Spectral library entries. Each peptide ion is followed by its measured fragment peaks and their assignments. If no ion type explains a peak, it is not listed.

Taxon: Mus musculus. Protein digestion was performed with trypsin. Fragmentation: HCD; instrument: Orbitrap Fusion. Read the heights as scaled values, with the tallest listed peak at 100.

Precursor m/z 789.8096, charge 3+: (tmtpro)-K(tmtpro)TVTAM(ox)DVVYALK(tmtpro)
686.395;100 (b7++)
798.506;67 (y4)
451.321;66 (y1)
735.929;53 (b8++)
635.443;49 (y3)
785.464;48 (b9++)
564.406;43 (y2)
768.479;25 (p-CH4SO+++)
897.575;22 (y5)
555.365;17 (b5++)
519.845;17 (b4++)
469.321;15 (b3++)
305.215;14 (intact tag)
628.881;12 (b6++)
996.643;11 (y6)
866.997;10 (b10++)
369.263;8 (b1++)
419.788;8 (b2++)
1111.672;6 (y7)
136.076;6 (Imm-Y)
902.511;6 (b11++)
Certainty: 99%